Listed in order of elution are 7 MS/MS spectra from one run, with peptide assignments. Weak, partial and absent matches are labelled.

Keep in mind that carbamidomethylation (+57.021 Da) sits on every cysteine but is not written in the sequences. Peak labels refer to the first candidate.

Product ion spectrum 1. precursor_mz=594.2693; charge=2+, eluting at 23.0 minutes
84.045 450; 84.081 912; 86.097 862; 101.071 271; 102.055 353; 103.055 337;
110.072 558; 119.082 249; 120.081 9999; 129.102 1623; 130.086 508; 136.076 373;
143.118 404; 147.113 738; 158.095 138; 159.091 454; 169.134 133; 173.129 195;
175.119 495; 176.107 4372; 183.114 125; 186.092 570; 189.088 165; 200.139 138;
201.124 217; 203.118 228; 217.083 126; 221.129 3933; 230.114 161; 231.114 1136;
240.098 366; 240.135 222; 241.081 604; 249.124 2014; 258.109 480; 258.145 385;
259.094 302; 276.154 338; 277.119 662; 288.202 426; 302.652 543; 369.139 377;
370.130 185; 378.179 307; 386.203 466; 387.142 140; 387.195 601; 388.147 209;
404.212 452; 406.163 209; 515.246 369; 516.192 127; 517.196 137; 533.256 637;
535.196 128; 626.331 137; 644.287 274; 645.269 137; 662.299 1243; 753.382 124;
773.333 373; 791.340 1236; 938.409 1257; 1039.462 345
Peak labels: [(147.11, "y1"), (276.15, "y2"), (404.21, "y3"), (533.26, "y4"), (662.30, "y5"), (791.34, "y6"), (938.41, "y7"), (1039.46, "y8"), (249.12, "b2"), (129.10, "y1-H2O"), (130.09, "y1-NH3"), (258.15, "y2-H2O"), (386.20, "y3-H2O"), (515.25, "y4-H2O"), (644.29, "y5-H2O"), (645.27, "y5-NH3"), (773.33, "y6-H2O"), (231.11, "b2-H2O"), (378.18, "b3-H2O"), (221.13, "a2"), (230.11, "int(EQ-CO)"), (240.10, "int(EQ-H2O)"), (241.08, "int(EE-H2O)"), (258.11, "int(EQ)"), (259.09, "int(EE)"), (277.12, "int(FE)"), (406.16, "int(FEE)"), (516.19, "int(EEEQ)"), (84.05, "immonium E-H2O"), (84.08, "immonium K-NH3"), (101.07, "immonium Q"), (102.06, "immonium E"), (120.08, "immonium F"), (517.20, "int(EEEQ) M+1")]
Peptide call: FTFEEEQEK picked at isotope +1 (near certain)
Explained intensity: 71%
Precursor neutral mass: 1186.524 Da (M+1 peak)

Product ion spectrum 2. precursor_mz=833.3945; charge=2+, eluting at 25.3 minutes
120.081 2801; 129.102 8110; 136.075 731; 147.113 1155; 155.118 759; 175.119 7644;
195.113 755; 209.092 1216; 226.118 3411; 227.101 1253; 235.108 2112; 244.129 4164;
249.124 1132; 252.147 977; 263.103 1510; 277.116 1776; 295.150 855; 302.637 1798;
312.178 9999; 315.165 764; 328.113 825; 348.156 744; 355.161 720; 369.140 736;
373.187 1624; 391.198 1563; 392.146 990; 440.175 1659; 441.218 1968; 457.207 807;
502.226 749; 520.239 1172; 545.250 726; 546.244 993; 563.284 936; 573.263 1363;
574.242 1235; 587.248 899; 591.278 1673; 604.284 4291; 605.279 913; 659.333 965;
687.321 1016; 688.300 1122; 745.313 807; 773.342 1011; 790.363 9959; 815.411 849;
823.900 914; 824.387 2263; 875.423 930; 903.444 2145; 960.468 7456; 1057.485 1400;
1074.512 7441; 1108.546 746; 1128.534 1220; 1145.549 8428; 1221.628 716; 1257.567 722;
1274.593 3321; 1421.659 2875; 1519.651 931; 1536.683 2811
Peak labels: [(175.12, "y1"), (312.18, "y2"), (441.22, "y3"), (604.28, "y4"), (790.36, "y5"), (903.44, "y6"), (960.47, "y7"), (1074.51, "y8"), (1145.55, "y9"), (1274.59, "y10"), (1421.66, "y11"), (1536.68, "y12"), (244.13, "b2"), (391.20, "b3"), (520.24, "b4"), (591.28, "b5"), (875.42, "b8"), (295.15, "y2-NH3"), (773.34, "y5-NH3"), (1057.49, "y8-NH3"), (1257.57, "y10-NH3"), (1519.65, "y12-NH3"), (226.12, "b2-H2O"), (227.10, "b2-NH3"), (373.19, "b3-H2O"), (502.23, "b4-H2O"), (573.26, "b5-H2O"), (688.30, "b6-NH3"), (745.31, "b7-NH3"), (563.28, "a5"), (824.39, "precursor-NH3++"), (235.11, "int(DF-CO)"), (249.12, "int(FE-CO)"), (263.10, "int(DF)"), (277.12, "int(FE)"), (348.16, "int(FEA)"), (392.15, "int(DFE)"), (120.08, "immonium F"), (136.08, "immonium Y")]
Peptide call: KDFEANGIWYEHR picked at isotope +1 (near certain)
Explained intensity: 77%
Precursor neutral mass: 1664.774 Da (M+1 peak)

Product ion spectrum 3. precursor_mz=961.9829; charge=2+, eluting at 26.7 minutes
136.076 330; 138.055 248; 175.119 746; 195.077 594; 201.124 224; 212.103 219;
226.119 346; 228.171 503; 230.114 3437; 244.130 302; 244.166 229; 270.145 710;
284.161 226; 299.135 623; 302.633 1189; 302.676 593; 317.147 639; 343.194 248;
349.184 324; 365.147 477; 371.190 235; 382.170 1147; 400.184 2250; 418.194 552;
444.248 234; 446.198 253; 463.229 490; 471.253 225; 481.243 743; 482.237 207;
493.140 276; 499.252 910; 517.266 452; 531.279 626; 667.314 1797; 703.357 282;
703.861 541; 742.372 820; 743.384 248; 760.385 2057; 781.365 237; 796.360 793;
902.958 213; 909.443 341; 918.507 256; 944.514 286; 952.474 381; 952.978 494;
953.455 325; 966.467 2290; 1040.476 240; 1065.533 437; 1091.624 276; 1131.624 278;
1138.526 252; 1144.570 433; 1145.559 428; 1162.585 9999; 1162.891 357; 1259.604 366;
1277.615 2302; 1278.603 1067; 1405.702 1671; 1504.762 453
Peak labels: [(175.12, "y1"), (349.18, "y3"), (463.23, "y4"), (667.31, "y6"), (796.36, "y7"), (909.44, "y8"), (966.47, "y9"), (1065.53, "y10"), (1162.59, "y11"), (1277.62, "y12"), (1405.70, "y13"), (703.36, "y13++"), (1504.76, "y14"), (230.11, "b2"), (317.15, "b3"), (418.19, "b4"), (517.27, "b5"), (760.39, "b7"), (446.20, "y4-NH3"), (1144.57, "y11-H2O"), (1145.56, "y11-NH3"), (1259.60, "y12-H2O"), (212.10, "b2-H2O"), (299.14, "b3-H2O"), (400.18, "b4-H2O"), (499.25, "b5-H2O"), (742.37, "b7-H2O"), (952.47, "precursor-H2O++"), (952.98, "precursor-NH3++"), (201.12, "int(TV)"), (228.17, "int(VK)"), (244.13, "int(KD)"), (444.25, "int(TVKD)"), (703.86, "y13++ M+1")]
Peptide call: TQSTVKDPVGLEGFNSSR picked at isotope +1 (near certain)
Explained intensity: 75%
Precursor neutral mass: 1921.951 Da (M+1 peak)

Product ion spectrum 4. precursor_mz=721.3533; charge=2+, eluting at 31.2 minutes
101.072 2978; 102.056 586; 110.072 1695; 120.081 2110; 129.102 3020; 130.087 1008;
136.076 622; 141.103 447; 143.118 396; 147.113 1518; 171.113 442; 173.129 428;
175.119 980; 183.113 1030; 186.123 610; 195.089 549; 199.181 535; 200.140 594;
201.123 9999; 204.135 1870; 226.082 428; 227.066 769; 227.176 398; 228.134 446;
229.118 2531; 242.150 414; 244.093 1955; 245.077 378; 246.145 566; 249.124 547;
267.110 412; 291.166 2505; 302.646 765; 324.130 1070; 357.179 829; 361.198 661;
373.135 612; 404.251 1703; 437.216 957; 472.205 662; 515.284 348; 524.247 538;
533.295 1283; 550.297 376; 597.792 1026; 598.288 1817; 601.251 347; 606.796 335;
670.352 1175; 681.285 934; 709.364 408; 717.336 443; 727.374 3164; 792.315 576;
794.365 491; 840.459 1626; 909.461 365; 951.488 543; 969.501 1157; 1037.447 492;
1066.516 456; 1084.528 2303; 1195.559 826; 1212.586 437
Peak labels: [(147.11, "y1"), (204.14, "y2"), (291.17, "y3"), (404.25, "y4"), (533.30, "y5"), (670.35, "y6"), (727.37, "y7"), (840.46, "y8"), (969.50, "y9"), (1084.53, "y10"), (1212.59, "y11"), (606.80, "y11++"), (229.12, "b2"), (357.18, "b3"), (472.21, "b4"), (601.25, "b5"), (1037.45, "b9"), (129.10, "y1-H2O"), (130.09, "y1-NH3"), (186.12, "y2-H2O"), (515.28, "y5-H2O"), (709.36, "y7-H2O"), (951.49, "y9-H2O"), (1066.52, "y10-H2O"), (1195.56, "y11-NH3"), (597.79, "y11-H2O++"), (598.29, "y11-NH3++"), (201.12, "a2"), (143.12, "int(LG-CO)"), (171.11, "int(LG)"), (195.09, "int(GH)"), (227.07, "int(DE-H2O)"), (242.15, "int(LQ)"), (244.09, "int(QD)"), (245.08, "int(DE)"), (267.11, "int(HE)"), (324.13, "int(GHE)"), (373.14, "int(QDE)"), (437.22, "int(ELGH)"), (101.07, "immonium Q"), (102.06, "immonium E"), (110.07, "immonium H")]
Peptide call: DLQDELGHELSGK picked at isotope +1 (near certain)
Explained intensity: 80%
Precursor neutral mass: 1440.692 Da (M+1 peak)

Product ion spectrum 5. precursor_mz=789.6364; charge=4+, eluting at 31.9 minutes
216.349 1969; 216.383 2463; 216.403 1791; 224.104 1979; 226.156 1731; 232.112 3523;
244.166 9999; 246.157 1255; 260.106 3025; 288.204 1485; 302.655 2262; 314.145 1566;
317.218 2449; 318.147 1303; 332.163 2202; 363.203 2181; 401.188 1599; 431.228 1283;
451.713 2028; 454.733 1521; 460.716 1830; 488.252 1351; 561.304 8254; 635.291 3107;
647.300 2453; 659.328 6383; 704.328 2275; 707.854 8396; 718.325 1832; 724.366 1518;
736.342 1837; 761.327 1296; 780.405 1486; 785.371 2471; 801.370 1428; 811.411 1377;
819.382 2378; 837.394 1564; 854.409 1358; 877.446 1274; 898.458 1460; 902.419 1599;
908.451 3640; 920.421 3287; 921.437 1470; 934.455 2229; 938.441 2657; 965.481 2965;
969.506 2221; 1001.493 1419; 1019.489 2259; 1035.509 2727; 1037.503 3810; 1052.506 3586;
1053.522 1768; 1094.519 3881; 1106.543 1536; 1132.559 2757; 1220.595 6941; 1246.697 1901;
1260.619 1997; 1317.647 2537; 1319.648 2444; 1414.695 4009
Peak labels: [(244.17, "y2"), (561.30, "y5"), (724.37, "y6"), (908.45, "y8"), (454.73, "y8++"), (965.48, "y9"), (1052.51, "y10"), (1220.60, "y12"), (1317.65, "y13"), (659.33, "y13++"), (1414.70, "y14"), (707.85, "y14++"), (1260.62, "y25++"), (635.29, "b8"), (318.15, "b8++"), (736.34, "b9"), (837.39, "b10"), (938.44, "b11"), (1037.50, "b12"), (1094.52, "b13"), (226.16, "y2-H2O"), (718.33, "b9-H2O"), (819.38, "b10-H2O"), (920.42, "b11-H2O"), (460.72, "b11-H2O++"), (1019.49, "b12-H2O"), (332.16, "int(PSF)"), (363.20, "int(PPPA)"), (431.23, "int(PSFV)"), (647.30, "int(PSFVSE)")]
Peptide call: GGSHGPAATTTVGPSFVSEPPPASGPSYPGYPK picked at isotope +1 (near certain)
Explained intensity: 61%
Precursor neutral mass: 3154.516 Da (M+1 peak)

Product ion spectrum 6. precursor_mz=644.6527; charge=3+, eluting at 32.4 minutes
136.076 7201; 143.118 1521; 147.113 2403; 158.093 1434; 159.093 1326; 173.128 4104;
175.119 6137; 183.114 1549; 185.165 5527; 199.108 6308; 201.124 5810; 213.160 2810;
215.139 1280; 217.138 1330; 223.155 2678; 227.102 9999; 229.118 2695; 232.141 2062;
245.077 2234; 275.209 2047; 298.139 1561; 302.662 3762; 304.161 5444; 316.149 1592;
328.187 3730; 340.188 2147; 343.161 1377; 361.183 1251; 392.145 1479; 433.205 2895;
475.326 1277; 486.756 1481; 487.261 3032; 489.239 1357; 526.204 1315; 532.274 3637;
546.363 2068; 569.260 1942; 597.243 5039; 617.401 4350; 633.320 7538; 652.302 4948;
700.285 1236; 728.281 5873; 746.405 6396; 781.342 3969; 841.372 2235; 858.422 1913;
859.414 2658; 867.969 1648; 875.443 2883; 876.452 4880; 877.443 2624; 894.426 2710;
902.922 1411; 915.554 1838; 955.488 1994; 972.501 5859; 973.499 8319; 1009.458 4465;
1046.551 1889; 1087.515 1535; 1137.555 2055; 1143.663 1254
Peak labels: [(175.12, "y1"), (304.16, "y2"), (433.21, "y3"), (532.27, "y4"), (633.32, "y5"), (746.41, "y6"), (875.44, "y7"), (972.50, "y8"), (486.76, "y8++"), (213.16, "b2"), (328.19, "b3"), (158.09, "y1-NH3"), (858.42, "y7-NH3"), (185.17, "a2"), (298.14, "int(APE)"), (340.19, "int(PEL)"), (487.26, "y8++ M+1"), (876.45, "y7 M+1"), (973.50, "y8 M+1")]
Peptide call: IVDLN(+0.98)DESAPELTVEER picked at isotope +2 (toss-up) or IVDLNDESAPELTVEER picked at isotope +3 (long shot)
A deamidated peptide is hard to tell from a heavier isotope of the unmodified one.
Precursor neutral mass: 1930.936 Da (M+2 peak)

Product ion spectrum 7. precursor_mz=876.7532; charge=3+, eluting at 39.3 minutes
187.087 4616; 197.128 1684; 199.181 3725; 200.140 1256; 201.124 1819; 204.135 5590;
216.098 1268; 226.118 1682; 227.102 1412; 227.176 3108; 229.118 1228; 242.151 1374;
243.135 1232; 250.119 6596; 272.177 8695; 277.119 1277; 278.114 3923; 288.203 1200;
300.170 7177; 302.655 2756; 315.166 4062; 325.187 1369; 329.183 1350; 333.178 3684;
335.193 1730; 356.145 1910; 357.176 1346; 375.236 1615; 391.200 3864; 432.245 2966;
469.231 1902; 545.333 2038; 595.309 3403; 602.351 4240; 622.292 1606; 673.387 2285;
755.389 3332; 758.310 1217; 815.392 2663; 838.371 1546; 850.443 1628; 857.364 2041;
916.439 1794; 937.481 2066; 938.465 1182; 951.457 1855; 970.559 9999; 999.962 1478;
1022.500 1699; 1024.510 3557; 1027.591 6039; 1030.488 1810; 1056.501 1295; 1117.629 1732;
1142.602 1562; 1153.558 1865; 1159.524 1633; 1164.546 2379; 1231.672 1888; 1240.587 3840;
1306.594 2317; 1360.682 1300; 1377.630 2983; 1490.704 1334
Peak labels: [(204.14, "y2"), (333.18, "y3"), (432.25, "y4"), (595.31, "y5"), (815.39, "y7"), (916.44, "y8"), (1030.49, "y9"), (1159.52, "y10"), (1306.59, "y11"), (1377.63, "y12"), (1490.70, "y13"), (999.96, "y18++"), (1056.50, "y19++"), (1164.55, "y21++"), (300.17, "b2"), (315.17, "y3-H2O"), (272.18, "a2")]
Peptide call: LWTDLGQEGHLAFENTGYYVEGK picked at isotope +1 (near certain)
Explained intensity: 33%
Precursor neutral mass: 2627.238 Da (M+1 peak)

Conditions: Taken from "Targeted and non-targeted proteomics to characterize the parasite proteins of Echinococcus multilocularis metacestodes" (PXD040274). Sample organism: Echinococcus multilocularis. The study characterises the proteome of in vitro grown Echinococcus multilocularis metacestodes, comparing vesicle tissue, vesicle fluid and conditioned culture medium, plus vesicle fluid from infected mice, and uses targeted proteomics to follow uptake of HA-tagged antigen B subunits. The sample: material: metacestode vesicle tissue; method: nanoLC C18, Q Exactive, data-dependent label-free. Proteins were proteolysed with trypsin. Ion dissociation was performed by HCD.